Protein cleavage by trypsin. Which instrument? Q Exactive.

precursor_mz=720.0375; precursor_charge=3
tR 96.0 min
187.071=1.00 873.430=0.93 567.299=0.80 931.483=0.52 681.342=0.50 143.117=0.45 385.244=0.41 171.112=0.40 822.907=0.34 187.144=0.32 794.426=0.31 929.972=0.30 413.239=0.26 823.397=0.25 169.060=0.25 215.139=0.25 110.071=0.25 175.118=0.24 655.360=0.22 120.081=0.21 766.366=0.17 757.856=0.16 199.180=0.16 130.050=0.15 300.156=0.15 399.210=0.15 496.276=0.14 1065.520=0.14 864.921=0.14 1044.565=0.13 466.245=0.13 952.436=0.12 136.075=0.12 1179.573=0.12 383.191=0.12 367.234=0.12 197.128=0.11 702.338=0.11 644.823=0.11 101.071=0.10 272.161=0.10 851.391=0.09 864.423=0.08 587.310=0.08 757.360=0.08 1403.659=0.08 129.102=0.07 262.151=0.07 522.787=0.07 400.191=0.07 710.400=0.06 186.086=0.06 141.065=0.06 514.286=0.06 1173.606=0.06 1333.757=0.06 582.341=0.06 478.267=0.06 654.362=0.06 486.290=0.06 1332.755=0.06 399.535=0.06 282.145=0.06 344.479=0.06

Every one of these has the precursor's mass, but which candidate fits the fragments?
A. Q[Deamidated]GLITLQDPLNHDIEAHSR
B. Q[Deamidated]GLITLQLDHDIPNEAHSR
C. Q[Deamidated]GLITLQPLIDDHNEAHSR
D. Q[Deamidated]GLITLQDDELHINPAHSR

Option D.

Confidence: firm, 99%
Peak labels: 101.071 Q immonium, 110.071 H immonium, 143.117 internal GL-CO, 169.060 b2-H2O, 171.112 internal GL, 175.118 y1, 187.071 b2, 187.144 internal IT-CO, 197.128 internal IT-H2O, 215.139 internal IT, 262.151 y2, 272.161 a3, 282.145 b3-H2O, 300.156 b3, 385.244 a4, 399.210 y3, 413.239 b4, 466.245 y8(2+), 486.290 a5, 496.276 b5-H2O, 514.286 b5, 522.787 y9(2+), 567.299 y5, 587.310 y10(2+), 644.823 y11(2+), 681.342 y6, 702.338 y12(2+), 757.360 y13-H2O(2+), 757.856 y13-NH3(2+), 766.366 y13(2+), 794.426 y7, 822.907 y14(2+), 864.423 y15-H2O(2+), 864.921 y15-NH3(2+), 873.430 y15(2+), 929.972 y16(2+), 931.483 y8, 1044.565 y9, 1173.606 y10, 1403.659 y12